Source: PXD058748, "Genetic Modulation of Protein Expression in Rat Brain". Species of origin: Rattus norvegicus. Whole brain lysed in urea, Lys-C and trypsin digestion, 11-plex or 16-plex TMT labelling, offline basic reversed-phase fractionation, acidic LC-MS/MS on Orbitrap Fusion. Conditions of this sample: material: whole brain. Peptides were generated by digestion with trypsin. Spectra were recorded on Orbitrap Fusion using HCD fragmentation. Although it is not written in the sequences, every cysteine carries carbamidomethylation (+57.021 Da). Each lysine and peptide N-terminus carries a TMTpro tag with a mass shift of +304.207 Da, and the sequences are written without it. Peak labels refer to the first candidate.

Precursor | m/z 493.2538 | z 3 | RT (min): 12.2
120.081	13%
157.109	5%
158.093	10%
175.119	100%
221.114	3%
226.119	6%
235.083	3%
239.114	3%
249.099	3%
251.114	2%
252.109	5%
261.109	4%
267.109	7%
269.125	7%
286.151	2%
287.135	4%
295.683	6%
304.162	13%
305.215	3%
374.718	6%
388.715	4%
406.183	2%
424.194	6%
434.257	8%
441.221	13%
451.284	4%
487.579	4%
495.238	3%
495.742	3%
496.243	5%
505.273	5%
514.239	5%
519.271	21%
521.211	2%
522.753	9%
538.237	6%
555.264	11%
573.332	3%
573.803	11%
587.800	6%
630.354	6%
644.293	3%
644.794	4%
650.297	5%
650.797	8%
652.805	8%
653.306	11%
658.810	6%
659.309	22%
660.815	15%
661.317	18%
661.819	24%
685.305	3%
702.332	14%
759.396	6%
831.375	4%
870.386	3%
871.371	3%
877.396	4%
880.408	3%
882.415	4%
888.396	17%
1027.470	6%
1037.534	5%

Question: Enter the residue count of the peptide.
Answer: A total of 9 residues.

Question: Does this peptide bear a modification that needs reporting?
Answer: No, nothing to report.

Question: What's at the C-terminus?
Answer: It is arginine (R).

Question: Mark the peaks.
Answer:
- y1 +R, 175.119
- y2 +E, 304.162
- y3 +H, 441.221
- y3++, 221.114
- y4 +N, 555.264
- y5 +F, 702.332
- y6 +E, 831.375
- y7 +G, 888.396
- y8++ +R, 522.753
- b1 +E, 434.257
- b2++ +R, 295.683
- b4++ +GE, 388.715
- b6 +FN, 1037.534
- b6++, 519.271
- b7++ +H, 587.800
- y1-H2O, 157.109
- y1-NH3, 158.093
- y2-H2O, 286.151
- y2-NH3, 287.135
- y3-NH3, 424.194
- y4-NH3, 538.237
- y5-NH3, 685.305
- y7-H2O, 870.386
- y7-NH3, 871.371
- y8-NH3, 1027.470
- y8-NH3++, 514.239
- b2-NH3, 573.332
- b3-NH3, 630.354
- b4-NH3, 759.396
- precursor-NH3+++, 487.579
- internal-HE-CO, 239.114
- internal-HE-H2O, 249.099
- internal-NH, 252.109
- internal-HE, 267.109
- imm F, 120.081
- intact tag, 305.215

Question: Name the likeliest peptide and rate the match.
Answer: ERGEFNHER [99%]

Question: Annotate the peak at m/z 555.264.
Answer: m/z 555.264 represents y4, namely the last 4 residues (NHER), charge 1+.